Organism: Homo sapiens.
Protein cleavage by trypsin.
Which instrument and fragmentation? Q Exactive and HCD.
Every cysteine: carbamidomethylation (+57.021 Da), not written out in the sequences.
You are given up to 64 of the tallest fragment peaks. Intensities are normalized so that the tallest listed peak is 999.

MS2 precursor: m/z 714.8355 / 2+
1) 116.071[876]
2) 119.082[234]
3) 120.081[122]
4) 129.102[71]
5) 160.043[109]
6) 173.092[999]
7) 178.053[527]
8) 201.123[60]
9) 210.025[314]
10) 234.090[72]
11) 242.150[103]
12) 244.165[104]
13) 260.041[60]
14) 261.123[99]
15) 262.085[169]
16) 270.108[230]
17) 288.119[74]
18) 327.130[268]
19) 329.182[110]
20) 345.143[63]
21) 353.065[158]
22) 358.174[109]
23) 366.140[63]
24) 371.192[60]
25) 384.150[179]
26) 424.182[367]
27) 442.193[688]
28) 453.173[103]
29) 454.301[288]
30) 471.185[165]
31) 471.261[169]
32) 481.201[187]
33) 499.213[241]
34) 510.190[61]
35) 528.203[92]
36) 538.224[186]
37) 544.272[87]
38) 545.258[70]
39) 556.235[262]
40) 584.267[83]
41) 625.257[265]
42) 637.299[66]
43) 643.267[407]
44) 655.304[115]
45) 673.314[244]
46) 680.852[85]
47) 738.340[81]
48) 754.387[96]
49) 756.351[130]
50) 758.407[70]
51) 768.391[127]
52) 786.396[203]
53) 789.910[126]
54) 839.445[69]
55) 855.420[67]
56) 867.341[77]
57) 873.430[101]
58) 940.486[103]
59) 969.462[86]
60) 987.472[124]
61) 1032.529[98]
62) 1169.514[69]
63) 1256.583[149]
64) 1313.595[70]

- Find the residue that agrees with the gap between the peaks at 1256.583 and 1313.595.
  The gap equals 57.012 and corresponds to glycine (G), which has a residue mass of 57.021.

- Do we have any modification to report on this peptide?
  Modifications to report: none.

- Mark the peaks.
  116.071 is y1 | 173.092 is y2 | 288.119 is y3 | 345.143 is y4 | 442.193 is y5 | 499.213 is y6 | 556.235 is y7 | 643.267 is y8 | 756.351 is y9 | 242.150 is b3 | 329.182 is b4 | 544.272 is b6 | 673.314 is b7 | 786.396 is b8 | 873.430 is b9 | 987.472 is b11 | 1256.583 is b14 | 1313.595 is b15 | 270.108 is y3-H2O | 327.130 is y4-H2O | 424.182 is y5-H2O | 481.201 is y6-H2O | 538.224 is y7-H2O | 625.257 is y8-H2O | 738.340 is y9-H2O | 1169.514 is y13-H2O | 655.304 is b7-H2O | 768.391 is b8-H2O | 855.420 is b9-H2O | 969.462 is b11-H2O | 758.407 is a8 | 201.123 is internal LS | 371.192 is internal QEL

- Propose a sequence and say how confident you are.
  {"AGLSSQELSGGPGDGP": "99%"}

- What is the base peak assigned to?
  The peak at m/z 173.092 is the ion y2, which here means the last 2 residues (GP), charge 1+.

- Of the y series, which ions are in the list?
  y1, y2, y3, y4, y5, y6, y7, y8 and y9.

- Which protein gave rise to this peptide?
  Transcription intermediary factor 1-beta (TRIM28, Q13263), residues 820 to 835.

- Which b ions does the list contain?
  b3, b4, b6, b7, b8, b9, b11, b14 and b15.